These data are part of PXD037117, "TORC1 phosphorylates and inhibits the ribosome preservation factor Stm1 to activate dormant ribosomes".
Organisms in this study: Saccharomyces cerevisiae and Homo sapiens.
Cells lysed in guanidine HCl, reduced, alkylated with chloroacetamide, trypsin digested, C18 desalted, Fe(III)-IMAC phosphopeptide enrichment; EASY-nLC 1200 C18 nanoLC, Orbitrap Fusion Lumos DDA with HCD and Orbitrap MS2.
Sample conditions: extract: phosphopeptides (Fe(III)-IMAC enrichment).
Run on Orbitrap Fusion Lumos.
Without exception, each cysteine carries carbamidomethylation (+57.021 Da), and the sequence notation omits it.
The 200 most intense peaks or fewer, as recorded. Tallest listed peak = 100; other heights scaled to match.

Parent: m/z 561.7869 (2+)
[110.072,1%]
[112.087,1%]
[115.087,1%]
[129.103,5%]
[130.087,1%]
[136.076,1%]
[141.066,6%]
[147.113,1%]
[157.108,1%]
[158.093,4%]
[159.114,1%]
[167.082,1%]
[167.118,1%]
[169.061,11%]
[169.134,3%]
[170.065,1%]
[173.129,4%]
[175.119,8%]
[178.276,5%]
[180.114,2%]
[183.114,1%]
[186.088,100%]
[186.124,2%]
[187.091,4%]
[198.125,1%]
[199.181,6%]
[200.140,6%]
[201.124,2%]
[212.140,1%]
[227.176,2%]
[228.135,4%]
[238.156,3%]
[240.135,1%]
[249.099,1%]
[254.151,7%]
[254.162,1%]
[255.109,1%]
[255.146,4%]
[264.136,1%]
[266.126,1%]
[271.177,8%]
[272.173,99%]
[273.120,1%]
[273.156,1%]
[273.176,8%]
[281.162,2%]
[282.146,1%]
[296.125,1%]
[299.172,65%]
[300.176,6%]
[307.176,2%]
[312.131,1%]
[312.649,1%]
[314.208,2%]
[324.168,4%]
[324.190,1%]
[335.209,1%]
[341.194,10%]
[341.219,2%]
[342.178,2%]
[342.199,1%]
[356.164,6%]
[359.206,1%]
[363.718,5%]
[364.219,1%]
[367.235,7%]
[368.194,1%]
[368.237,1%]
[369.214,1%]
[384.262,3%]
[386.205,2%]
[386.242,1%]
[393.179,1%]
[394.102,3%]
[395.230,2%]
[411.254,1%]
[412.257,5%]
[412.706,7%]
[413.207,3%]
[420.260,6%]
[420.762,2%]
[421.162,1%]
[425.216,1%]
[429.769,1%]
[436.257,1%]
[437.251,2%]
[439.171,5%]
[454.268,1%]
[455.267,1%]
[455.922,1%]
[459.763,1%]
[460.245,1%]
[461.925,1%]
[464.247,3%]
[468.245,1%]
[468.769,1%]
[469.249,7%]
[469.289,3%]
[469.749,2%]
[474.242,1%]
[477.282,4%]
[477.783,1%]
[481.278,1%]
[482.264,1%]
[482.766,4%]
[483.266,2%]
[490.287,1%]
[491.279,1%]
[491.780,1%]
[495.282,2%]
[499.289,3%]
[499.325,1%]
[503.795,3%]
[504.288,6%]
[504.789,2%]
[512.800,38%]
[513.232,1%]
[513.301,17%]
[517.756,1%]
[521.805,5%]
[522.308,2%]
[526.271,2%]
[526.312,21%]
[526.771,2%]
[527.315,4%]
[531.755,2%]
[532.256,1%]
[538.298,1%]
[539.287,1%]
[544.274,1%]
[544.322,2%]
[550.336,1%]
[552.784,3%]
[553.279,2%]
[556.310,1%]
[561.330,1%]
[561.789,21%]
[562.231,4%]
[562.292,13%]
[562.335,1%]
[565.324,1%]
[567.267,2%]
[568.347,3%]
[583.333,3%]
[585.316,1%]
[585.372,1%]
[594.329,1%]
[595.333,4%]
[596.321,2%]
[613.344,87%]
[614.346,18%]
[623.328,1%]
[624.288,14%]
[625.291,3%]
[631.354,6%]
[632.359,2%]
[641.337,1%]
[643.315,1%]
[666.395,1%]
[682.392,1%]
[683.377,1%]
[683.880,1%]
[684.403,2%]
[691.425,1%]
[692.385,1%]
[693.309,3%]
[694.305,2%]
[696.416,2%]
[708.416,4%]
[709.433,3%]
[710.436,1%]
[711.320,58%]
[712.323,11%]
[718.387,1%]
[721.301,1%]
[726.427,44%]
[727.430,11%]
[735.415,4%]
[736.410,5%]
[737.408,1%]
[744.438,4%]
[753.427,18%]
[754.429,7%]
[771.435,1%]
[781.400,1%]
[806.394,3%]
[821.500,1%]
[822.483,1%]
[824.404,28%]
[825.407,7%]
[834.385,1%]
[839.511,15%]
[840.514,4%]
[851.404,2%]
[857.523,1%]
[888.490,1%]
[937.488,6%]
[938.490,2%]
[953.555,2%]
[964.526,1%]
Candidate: none found